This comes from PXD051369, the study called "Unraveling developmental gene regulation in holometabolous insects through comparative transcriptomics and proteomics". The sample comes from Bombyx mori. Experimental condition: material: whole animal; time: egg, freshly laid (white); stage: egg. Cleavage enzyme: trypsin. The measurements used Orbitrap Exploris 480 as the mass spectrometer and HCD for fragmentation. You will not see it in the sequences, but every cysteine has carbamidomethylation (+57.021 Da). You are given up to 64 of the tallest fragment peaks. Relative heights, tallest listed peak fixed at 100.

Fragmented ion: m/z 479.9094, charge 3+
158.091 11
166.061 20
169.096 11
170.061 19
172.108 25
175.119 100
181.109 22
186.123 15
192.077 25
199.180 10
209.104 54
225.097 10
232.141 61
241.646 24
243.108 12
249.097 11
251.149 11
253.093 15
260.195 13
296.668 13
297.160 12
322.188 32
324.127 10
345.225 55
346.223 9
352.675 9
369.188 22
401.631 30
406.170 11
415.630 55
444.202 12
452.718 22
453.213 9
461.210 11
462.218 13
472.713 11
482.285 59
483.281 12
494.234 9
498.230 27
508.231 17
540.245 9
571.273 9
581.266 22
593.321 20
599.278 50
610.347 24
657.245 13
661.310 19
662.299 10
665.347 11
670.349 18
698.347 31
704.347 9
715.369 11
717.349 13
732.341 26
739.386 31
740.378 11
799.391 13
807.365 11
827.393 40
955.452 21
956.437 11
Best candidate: RPDETVEQHIGR selected as M+1 - highly likely
PTMs: none
Elemental formula: C59H97N21O21
Theoretical neutral mass: 1435.7168 Da
Share of listed intensity explained: 48%
Bond coverage: 9 of 11
Peak identities: y1 at 175.119, y2 at 232.141, y4 at 482.285, y3 at 345.225, b5 at 599.278, b7 at 827.393, y6 at 739.386, b6 at 698.347, b4 at 498.230, y4^2 at 241.646, y5 at 610.347, b5-H2O at 581.266, b3 at 369.188, b8 at 955.452, y5-NH3 at 593.321, a6 at 670.349, a7 at 799.391, y5-NH3^2 at 297.160, y1-NH3 at 158.091, internal-HI at 251.149, internal-VEQH at 494.234